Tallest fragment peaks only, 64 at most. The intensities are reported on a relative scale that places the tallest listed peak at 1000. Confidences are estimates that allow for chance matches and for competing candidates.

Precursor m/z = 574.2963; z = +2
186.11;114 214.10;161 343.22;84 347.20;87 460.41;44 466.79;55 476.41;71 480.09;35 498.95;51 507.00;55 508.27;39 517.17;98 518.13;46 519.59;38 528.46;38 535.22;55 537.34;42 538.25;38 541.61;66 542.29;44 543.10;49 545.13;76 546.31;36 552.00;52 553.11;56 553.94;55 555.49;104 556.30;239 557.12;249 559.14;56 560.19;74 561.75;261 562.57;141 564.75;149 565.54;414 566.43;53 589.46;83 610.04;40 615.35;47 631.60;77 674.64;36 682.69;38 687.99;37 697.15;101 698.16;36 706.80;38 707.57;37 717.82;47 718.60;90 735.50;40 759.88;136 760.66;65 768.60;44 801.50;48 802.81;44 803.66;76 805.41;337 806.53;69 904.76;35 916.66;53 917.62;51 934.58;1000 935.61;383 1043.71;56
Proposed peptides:
1. NVESEIESLK, probability 99%
Modifications: none
Chemical formula: C48H82N12O20
Calculated monoisotopic mass: 1146.5768 Da
Intensity explained: 48%
Species: Clostridioides difficile
Precursor neutral mass: 1146.578 Da
Interpreted peaks: 934.58 [y8] | 565.54 [p-H2O++] | 935.61 [y8 isotope] | 805.41 [y7] | 214.10 [b2] | 186.11 [a2] | 517.17 [y9++] | 718.60 [y6] | 347.20 [y3] | 343.22 [b3] | 589.46 [y5] | 476.41 [y4] | 806.53 [y7 isotope] | 916.66 [y8-H2O] | 801.50 [b7] | 542.29 [b5-NH3]

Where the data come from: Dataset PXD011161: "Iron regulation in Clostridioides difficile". Sampled organism(s): Clostridioides difficile 050-P50-2011. Conditions of this sample: material: cells (cytoplasmic proteome); genotype: wild type; treatment: high iron; dose: 15 µM iron; time: exponential growth phase; medium: Clostridium difficile minimal medium (CDMM). Protein digestion was performed with trypsin. Fragment spectra were generated by CID and measured on LTQ Orbitrap Elite. Fragment masses are of low resolution, good to about 0.5 m/z.